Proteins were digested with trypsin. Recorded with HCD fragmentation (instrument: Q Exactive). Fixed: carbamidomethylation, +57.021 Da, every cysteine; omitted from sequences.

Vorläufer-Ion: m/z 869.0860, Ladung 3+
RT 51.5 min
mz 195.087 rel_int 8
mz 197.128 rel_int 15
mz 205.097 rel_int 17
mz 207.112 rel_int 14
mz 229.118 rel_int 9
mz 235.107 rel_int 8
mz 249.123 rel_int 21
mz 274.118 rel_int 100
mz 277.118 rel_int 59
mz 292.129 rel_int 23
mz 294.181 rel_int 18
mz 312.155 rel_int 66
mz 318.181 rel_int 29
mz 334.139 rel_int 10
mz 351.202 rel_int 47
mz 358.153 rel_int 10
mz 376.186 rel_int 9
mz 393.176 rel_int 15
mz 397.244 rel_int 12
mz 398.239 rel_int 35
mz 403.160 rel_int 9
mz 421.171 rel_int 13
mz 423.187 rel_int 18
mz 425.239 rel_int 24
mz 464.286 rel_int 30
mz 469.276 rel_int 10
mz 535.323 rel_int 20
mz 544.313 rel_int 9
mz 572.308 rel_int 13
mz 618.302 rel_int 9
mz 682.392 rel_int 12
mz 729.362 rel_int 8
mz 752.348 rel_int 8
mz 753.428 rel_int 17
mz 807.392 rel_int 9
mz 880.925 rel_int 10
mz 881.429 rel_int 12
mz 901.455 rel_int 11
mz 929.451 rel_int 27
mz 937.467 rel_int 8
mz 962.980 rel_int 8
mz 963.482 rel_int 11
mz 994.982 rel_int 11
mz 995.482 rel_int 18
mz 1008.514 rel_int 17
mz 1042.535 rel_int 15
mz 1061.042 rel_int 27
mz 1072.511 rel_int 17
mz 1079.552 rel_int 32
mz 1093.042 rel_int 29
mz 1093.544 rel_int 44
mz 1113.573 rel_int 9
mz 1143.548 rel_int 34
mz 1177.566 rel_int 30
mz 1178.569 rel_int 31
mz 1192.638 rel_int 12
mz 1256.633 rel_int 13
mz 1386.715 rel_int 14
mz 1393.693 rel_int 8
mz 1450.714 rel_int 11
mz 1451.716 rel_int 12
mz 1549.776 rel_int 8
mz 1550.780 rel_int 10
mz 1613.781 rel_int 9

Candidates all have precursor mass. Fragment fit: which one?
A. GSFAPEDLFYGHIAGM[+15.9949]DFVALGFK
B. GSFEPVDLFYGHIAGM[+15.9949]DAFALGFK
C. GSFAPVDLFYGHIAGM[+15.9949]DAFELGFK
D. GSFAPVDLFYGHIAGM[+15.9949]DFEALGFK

B, that is, GSFEPVDLFYGHIAGM[+15.9949]DAFALGFK. b and y ion matches: 5 for A, 19 for B, 5 for C and 6 for D.

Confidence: 99%
Matched peaks: 294.181 y2+, 351.202 y3+, 464.286 y4+, 535.323 y5+, 682.392 y6+, 753.428 y7+, 1072.511 y10+, 1143.548 y11+, 1256.633 y12+, 1393.693 y13+, 1450.714 y14+, 1613.781 y15+, 807.392 y15++, 880.925 y16++, 937.467 y17++, 994.982 y18++, 1093.042 y20++, 292.129 b3+, 421.171 b4+, 1008.514 y10-CH4SO+, 1079.552 y11-CH4SO+, 1192.638 y12-CH4SO+, 1386.715 y14-CH4SO+, 1549.776 y15-CH4SO+, 962.980 y18-CH4SO++, 1061.042 y20-CH4SO++, 274.118 b3-H2O+, 403.160 b4-H2O+, 393.176 a4+, 312.155 PVD internal, 318.181 LGF internal, 334.139 DAF internal, 358.153 YGH internal, 376.186 DLF internal, 425.239 PVDL internal, 572.308 PVDLF internal, 881.429 y16++ isotope, 963.482 y18-CH4SO++ isotope, 995.482 y18++ isotope, 1093.544 y20++ isotope, 1451.716 y14+ isotope, 1550.780 y15-CH4SO+ isotope